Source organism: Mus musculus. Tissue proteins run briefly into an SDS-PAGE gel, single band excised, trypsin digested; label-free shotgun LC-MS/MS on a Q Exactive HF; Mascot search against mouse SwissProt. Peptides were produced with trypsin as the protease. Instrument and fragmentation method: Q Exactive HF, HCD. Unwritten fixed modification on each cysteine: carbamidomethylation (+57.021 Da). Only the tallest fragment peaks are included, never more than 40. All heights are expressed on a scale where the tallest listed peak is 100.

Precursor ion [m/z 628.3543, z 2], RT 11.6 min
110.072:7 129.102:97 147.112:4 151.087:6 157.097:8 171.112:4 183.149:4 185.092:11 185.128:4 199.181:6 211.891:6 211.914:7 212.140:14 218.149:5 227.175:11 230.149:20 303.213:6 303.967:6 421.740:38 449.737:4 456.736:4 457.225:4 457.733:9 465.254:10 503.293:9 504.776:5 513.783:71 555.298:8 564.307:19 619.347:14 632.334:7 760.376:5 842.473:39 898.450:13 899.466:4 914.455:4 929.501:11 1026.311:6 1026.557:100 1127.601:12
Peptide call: KTPSPIEAERK, probability 99%
Molecular formula: C54H94N16O18
Monoisotopic mass: 1254.6932 Da
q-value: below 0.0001
Protein's organism: Mus musculus
Observed mass: 1254.694 Da
Fragment assignments: 1026.557 y9+; 129.102 y1-H2O+; 513.783 y9++; 842.473 y7+; 421.740 y7++; 230.149 b2+; 564.307 y10++; 619.347 parent-H2O++; 212.140 b2-H2O+; 1127.601 y10+; 185.092 PS internal; 929.501 y8+; 465.254 y8++; 503.293 y4+; 555.298 b10++; 157.097 PS-CO internal; 632.334 y5+; 303.213 y2+; 504.776 y9-H2O++; 456.736 y8-NH3++; 147.112 y1+